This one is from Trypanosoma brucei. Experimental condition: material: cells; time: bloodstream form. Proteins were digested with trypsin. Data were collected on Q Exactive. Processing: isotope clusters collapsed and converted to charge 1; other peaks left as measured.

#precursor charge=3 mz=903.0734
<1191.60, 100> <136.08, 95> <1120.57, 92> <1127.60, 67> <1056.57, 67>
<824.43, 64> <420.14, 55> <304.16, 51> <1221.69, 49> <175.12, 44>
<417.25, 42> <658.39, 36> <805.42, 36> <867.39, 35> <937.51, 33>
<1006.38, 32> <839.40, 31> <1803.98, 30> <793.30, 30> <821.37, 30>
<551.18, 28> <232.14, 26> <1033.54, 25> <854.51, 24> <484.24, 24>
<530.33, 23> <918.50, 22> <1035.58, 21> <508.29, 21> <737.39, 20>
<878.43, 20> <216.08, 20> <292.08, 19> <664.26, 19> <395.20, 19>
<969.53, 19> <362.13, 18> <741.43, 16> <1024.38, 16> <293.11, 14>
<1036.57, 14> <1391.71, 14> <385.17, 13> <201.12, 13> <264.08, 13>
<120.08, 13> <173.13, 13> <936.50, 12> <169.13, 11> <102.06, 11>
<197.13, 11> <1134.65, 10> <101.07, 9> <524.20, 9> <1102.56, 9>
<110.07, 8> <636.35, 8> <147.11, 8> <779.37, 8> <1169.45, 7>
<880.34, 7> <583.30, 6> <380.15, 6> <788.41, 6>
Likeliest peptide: C[+57.0215]MQMLESGSYESIASDLM[+15.9949]QLIER (99%)
Formula: C111H183N29O41S4
Monoisotopic mass: 2706.2009 Da
Precursor error: -0.9 ppm
Bonds covered: 18 of 22
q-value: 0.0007
Protein: Kinesin-like protein (Tb10.61.1750, Q388B7)
Position in protein: 220-242
Observed mass: 2706.198 Da
Stretches of unproven order: C1-M2, G8-S9, Y10-E11, S12-I13
Peaks accounted for: 175.12 [y1 +R], 304.16 [y2 +E], 417.25 [y3 +I], 530.33 [y4 +L], 658.39 [y5 +Q], 805.42 [y6 +M[+15.9949]], 918.50 [y7 +L], 1033.54 [y8 +D], 1120.57 [y9 +S], 1191.60 [y10 +A], 1391.71 [y12 +SI], 292.08 [b2 +C[+57.0215]M], 420.14 [b3 +Q], 551.18 [b4 +M], 664.26 [b5 +L], 793.30 [b6 +E], 880.34 [b7 +S], 1024.38 [b9 +GS], 741.43 [y6-CH4SO], 788.41 [y6-NH3], 854.51 [y7-CH4SO], 1056.57 [y9-CH4SO], 1102.56 [y9-H2O], 1127.60 [y10-CH4SO], 1006.38 [b9-H2O], 1169.45 [b10-H2O], 264.08 [a2], 173.13 [internal-SI-CO], 201.12 [internal-SI], 293.11 [internal-YE], 362.13 [internal-SYE-H2O], 380.15 [internal-SYE], 101.07 [Q immonium], 102.06 [E immonium], 136.08 [Y immonium]